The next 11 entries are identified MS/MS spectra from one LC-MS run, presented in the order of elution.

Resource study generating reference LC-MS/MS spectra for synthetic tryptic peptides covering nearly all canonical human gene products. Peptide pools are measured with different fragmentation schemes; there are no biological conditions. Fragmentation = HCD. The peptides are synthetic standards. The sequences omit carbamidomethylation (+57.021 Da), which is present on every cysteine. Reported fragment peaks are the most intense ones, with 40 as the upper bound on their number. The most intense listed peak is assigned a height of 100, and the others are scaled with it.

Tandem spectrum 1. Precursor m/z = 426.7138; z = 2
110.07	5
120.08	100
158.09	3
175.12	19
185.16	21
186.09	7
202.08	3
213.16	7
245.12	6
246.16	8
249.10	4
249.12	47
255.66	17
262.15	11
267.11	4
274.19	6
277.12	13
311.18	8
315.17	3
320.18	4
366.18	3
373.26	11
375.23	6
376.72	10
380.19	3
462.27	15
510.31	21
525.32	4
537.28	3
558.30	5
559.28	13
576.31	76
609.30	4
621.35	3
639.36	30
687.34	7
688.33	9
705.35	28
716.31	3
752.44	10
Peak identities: {"imm(F)": 120.08, "y1-NH3": 158.09, "y1": 175.12, "int. NS": 202.08, "y2-NH3": 245.12, "a2": 249.12, "y2": 262.15, "b2": 277.12, "int. NSI": 315.17, "y3": 375.23, "y4": 462.27, "y5-H2O": 558.30, "y5-NH3": 559.28, "y5": 576.31, "y6-H2O": 687.34, "y6-NH3": 688.33, "y6": 705.35}
Peptide call: FENSISR
Posterior probability: 0.99
Other possibilities: none found
Elemental formula: C36H57N11O13; Theoretical neutral mass: 851.4137 Da; Neutral mass: 851.413 Da
Further peaks fit a co-eluting peptide: VLEHVVR [z=2] - b2 213.16, y2 274.19, y3 373.26, y4 510.31, y5 639.36, y6 752.44

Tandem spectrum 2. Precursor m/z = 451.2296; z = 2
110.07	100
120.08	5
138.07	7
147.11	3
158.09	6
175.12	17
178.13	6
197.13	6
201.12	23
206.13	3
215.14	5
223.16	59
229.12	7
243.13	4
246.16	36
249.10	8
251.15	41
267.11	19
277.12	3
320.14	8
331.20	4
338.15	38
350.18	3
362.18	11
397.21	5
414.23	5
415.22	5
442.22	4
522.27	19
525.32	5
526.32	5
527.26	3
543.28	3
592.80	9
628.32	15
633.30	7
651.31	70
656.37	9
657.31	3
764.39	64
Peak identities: {"imm(H)": 110.07, "imm(F)": 120.08, "y1-NH3": 158.09, "y1": 175.12, "int. LE-CO": 215.14, "a2": 223.16, "int. LE": 243.13, "y2": 246.16, "b2": 251.15, "int. EF": 277.12, "b3-H2O": 362.18, "precursor-H2O 2+": 442.22, "y4": 522.27, "b4": 527.26, "y5-H2O": 633.30, "y5": 651.31, "y6": 764.39}
Peptide call: HLEFEAR
Posterior probability: 0.99
Other possibilities: none found
Elemental formula: C40H60N12O12; Theoretical neutral mass: 900.4454 Da; Neutral mass: 900.445 Da

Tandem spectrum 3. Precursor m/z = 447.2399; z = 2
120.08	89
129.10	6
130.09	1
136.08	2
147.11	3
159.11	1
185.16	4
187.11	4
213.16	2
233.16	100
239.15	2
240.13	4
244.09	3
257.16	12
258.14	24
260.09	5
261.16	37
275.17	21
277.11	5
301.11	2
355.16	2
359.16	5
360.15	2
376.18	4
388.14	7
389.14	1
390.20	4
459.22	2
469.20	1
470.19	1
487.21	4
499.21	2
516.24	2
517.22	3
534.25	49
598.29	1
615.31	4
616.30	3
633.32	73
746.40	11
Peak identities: {"imm(F)": 120.08, "y1-H2O": 129.10, "y1-NH3": 130.09, "y1": 147.11, "int. VS-CO": 159.11, "int. LV-CO": 185.16, "int. VS": 187.11, "int. LV": 213.16, "a2": 233.16, "int. DQ": 244.09, "y2-H2O": 257.16, "y2-NH3": 258.14, "int. SGD": 260.09, "b2": 261.16, "y2": 275.17, "int. GDQ": 301.11, "int. VSGD": 359.16, "int. SGDQ": 388.14, "y3": 390.20, "y5-H2O": 516.24, "y5-NH3": 517.22, "y5": 534.25, "y6-H2O": 615.31, "y6-NH3": 616.30, "y6": 633.32, "y7": 746.40}
Peptide call: FLVSGDQK
Posterior probability: 0.99
Other possibilities: none found
Elemental formula: C40H64N10O13; Theoretical neutral mass: 892.4654 Da; Neutral mass: 892.465 Da

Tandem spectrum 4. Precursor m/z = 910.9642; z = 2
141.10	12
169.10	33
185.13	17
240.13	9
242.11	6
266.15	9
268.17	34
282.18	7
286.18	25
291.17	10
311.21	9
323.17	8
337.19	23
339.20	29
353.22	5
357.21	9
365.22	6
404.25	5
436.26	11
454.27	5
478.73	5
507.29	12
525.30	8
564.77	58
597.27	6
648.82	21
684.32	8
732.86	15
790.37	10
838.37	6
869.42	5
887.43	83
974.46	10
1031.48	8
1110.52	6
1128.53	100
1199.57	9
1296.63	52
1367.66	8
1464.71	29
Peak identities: {"int. AP-CO": 141.10, "int. AP": 169.10, "b2": 185.13, "int. APA": 240.13, "int. PGS": 242.11, "int. PAP": 266.15, "b3-H2O": 268.17, "b3": 286.18, "y3": 291.17, "int. PAPG": 323.17, "int. APAP": 337.19, "b4-H2O": 339.20, "b4": 357.21, "y4": 404.25, "b5-H2O": 436.26, "b5": 454.27, "y9-H2O 2+": 478.73, "b6-H2O": 507.29, "b6": 525.30, "y11 2+": 564.77, "int. PPCEL": 597.27, "y13 2+": 648.82, "y15 2+": 732.86, "y7": 790.37, "y8-H2O": 869.42, "y8": 887.43, "y9": 974.46, "y10": 1031.48, "y11-H2O": 1110.52, "y11": 1128.53, "y12": 1199.57, "y13": 1296.63, "y14": 1367.66, "y15": 1464.71}
Peptide call: LATAPAPAPGSPPCELSGK
Posterior probability: 0.99
Other possibilities: none found
Elemental formula: C79H129N21O26S; Theoretical neutral mass: 1819.9138 Da; Neutral mass: 1819.914 Da

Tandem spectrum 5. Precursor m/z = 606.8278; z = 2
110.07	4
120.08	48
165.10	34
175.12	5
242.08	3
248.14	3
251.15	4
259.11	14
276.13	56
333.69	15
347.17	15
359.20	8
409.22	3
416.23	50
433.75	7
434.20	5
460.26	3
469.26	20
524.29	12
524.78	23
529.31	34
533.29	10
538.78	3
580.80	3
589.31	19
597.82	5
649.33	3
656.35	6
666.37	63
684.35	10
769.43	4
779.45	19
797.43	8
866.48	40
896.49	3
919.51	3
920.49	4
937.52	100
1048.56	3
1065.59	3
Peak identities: {"imm(H)": 110.07, "imm(F)": 120.08, "y1": 175.12, "a2": 248.14, "int. IH": 251.15, "b2-NH3": 259.11, "b2": 276.13, "y6 2+": 333.69, "b3": 347.17, "y3": 359.20, "int. ASIH": 409.22, "y4": 416.23, "y8 2+": 433.75, "b4": 434.20, "y9-H2O 2+": 460.26, "y9 2+": 469.26, "y10-H2O 2+": 524.29, "y10-NH3 2+": 524.78, "y5": 529.31, "y10 2+": 533.29, "precursor-H2O 2+": 597.82, "a6": 656.35, "y6": 666.37, "b6": 684.35, "a7": 769.43, "y7": 779.45, "b7": 797.43, "y8": 866.48, "y9-H2O": 919.51, "y9-NH3": 920.49, "y9": 937.52, "y10-NH3": 1048.56}
Peptide call: FQASIHLGPSR
Posterior probability: 0.99
Other possibilities: none found
Elemental formula: C54H85N17O15; Theoretical neutral mass: 1211.6411 Da; Neutral mass: 1211.641 Da

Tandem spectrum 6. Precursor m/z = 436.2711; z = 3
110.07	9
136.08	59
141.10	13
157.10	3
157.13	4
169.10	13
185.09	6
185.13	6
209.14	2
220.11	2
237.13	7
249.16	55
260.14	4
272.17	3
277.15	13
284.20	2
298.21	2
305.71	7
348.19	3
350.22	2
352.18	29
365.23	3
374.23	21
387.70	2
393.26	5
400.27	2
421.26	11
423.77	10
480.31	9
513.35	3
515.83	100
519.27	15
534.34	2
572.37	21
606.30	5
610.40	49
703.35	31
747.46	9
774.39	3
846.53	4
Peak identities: {"imm(H)": 110.07, "imm(Y)": 136.08, "int. LA-CO": 157.13, "int. LA": 185.13, "int. VH-CO": 209.14, "int. VH": 237.13, "a2": 249.16, "y2": 272.17, "b2": 277.15, "int. AIV": 284.20, "int. LAI": 298.21, "y5 2+": 305.71, "b3": 348.19, "int. IVH": 350.22, "y6 2+": 374.23, "y3": 400.27, "int. AIVH": 421.26, "y7 2+": 423.77, "y8 2+": 480.31, "y4": 513.35, "y9 2+": 515.83, "y10 2+": 572.37, "y5": 610.40, "y6": 747.46, "y7": 846.53}
Peptide call: YLAIVHPLKPR
Posterior probability: 0.99
Other possibilities: none found
Elemental formula: C63H103N17O13; Theoretical neutral mass: 1305.7921 Da; Neutral mass: 1305.791 Da

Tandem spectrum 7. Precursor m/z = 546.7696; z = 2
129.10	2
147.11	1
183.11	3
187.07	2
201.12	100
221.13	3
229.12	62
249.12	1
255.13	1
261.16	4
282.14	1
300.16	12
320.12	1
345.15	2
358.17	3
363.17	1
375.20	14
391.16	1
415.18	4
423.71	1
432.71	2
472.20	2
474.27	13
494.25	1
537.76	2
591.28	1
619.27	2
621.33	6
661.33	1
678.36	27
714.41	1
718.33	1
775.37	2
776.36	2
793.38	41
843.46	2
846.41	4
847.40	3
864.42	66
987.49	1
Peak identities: {"y1-H2O": 129.10, "y1": 147.11, "int. AD": 187.07, "a2": 201.12, "b2": 229.12, "y2": 261.16, "b3-H2O": 282.14, "b3": 300.16, "int. DGF": 320.12, "y3-NH3": 358.17, "y3": 375.20, "int. ADGF": 391.16, "b4": 415.18, "y8-H2O 2+": 423.71, "y8 2+": 432.71, "b5": 472.20, "y4": 474.27, "precursor-H2O 2+": 537.76, "a6": 591.28, "b6": 619.27, "y5": 621.33, "y6-NH3": 661.33, "y6": 678.36, "y7-H2O": 775.37, "y7-NH3": 776.36, "y7": 793.38, "y8-H2O": 846.41, "y8-NH3": 847.40, "y8": 864.42}
Peptide call: DLADGFVNNK
Posterior probability: 0.99
Other possibilities: none found
Elemental formula: C47H73N13O17; Theoretical neutral mass: 1091.5247 Da; Neutral mass: 1091.525 Da

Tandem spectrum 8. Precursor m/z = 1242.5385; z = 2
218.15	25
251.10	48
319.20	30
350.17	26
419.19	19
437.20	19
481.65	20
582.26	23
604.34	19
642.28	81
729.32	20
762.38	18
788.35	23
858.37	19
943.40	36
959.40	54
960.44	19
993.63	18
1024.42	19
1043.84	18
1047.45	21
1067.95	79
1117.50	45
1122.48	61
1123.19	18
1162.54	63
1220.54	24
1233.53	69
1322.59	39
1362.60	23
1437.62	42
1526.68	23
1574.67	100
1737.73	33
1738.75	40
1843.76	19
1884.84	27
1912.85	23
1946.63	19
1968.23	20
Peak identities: {"y2": 218.15, "b2": 251.10, "y3": 319.20, "b3": 350.17, "b4-H2O": 419.19, "b4": 437.20, "b5-H2O": 582.26, "y5": 642.28, "b6-H2O": 729.32, "y7": 858.37, "y8": 959.40, "y16 2+": 1024.42, "b8": 1047.45, "y17 2+": 1067.95, "y18 2+": 1117.50, "y9": 1122.48, "precursor-H2O 2+": 1233.53, "y11": 1322.59, "b11": 1362.60, "y12": 1437.62, "y13": 1574.67, "y14": 1737.73, "y14 isotope": 1738.75, "y15": 1884.84}
Peptide call: SYVSYFYHDSLYTTDCYTAK
Posterior probability: 0.99
Other possibilities: none found
Elemental formula: C114H154N24O37S; Theoretical neutral mass: 2483.0627 Da; Neutral mass: 2483.062 Da

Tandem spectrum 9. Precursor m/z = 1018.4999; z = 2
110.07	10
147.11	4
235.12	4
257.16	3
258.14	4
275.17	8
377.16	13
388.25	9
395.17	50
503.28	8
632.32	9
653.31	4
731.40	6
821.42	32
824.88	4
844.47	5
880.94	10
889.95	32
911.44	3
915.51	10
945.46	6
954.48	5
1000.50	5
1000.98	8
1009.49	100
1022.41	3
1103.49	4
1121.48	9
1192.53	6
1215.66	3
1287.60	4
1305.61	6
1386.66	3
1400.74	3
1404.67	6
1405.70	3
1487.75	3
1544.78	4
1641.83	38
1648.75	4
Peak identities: {"imm(H)": 110.07, "y1": 147.11, "int. HP": 235.12, "y2-H2O": 257.16, "y2-NH3": 258.14, "y2": 275.17, "b3-H2O": 377.16, "y3": 388.25, "b3": 395.17, "y4": 503.28, "y5": 632.32, "b13 2+": 653.31, "y6": 731.40, "y16 2+": 821.42, "b16 2+": 824.88, "y7": 844.47, "y17-H2O 2+": 880.94, "y17 2+": 889.95, "y8": 915.51, "precursor-H2O 2+": 1009.49, "b10": 1022.41, "b11-H2O": 1103.49, "b11": 1121.48, "b12": 1192.53, "b13-H2O": 1287.60, "b13": 1305.61, "b14-H2O": 1386.66, "y13": 1400.74, "b14": 1404.67, "y14": 1487.75, "y15": 1544.78, "y16": 1641.83, "b16": 1648.75}
Peptide call: EQHPGSGEEAVALVEDLQK
Posterior probability: 0.99
Other possibilities: none found
Elemental formula: C86H138N24O33; Theoretical neutral mass: 2034.9858 Da; Neutral mass: 2034.985 Da

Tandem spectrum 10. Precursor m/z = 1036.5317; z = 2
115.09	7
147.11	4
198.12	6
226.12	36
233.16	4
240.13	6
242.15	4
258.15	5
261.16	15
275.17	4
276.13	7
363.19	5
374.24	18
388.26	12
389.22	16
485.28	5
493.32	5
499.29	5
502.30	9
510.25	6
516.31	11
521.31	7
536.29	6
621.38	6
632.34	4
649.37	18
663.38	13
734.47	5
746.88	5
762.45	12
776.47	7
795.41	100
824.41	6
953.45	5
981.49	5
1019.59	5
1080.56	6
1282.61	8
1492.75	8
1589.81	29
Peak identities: {"y1": 147.11, "int. PQ-CO": 198.12, "int. PQ": 226.12, "b3-H2O": 240.13, "b3": 258.15, "y3": 363.19, "y4": 510.25, "y13 2+": 746.88, "y14 2+": 795.41, "y7": 824.41, "y8": 953.45, "y11": 1282.61, "y13": 1492.75, "y14": 1589.81}
Peptide call: GSLPQPPITEVESQVFSEK
Posterior probability: 0.99
Other possibilities: none found
Elemental formula: C92H146N22O32; Theoretical neutral mass: 2071.0474 Da; Neutral mass: 2071.049 Da

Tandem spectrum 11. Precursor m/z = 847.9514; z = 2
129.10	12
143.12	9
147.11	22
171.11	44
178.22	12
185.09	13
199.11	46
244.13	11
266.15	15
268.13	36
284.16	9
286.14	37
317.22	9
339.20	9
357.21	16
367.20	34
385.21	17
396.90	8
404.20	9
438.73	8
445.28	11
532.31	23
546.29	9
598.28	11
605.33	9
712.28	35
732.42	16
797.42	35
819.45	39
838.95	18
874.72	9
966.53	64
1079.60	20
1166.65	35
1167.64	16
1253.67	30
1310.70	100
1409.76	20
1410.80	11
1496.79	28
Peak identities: {"y1-H2O": 129.10, "y1": 147.11, "a2": 171.11, "int. PS": 185.09, "b2": 199.11, "int. SVG": 244.13, "b3-H2O": 268.13, "b3": 286.14, "y3": 317.22, "a4": 357.21, "b4-H2O": 367.20, "b4": 385.21, "y4": 445.28, "y5": 532.31, "b7-H2O": 598.28, "y7": 732.42, "y16 2+": 797.42, "y8": 819.45, "precursor-H2O 2+": 838.95, "y9": 966.53, "y10": 1079.60, "y11": 1166.65, "y12": 1253.67, "y13": 1310.70, "y14": 1409.76, "y15": 1496.79}
Peptide call: TPSVGSSLFSSLSQAVK
Posterior probability: 0.99
Other possibilities: none found
Elemental formula: C74H123N19O26; Theoretical neutral mass: 1693.8887 Da; Neutral mass: 1693.888 Da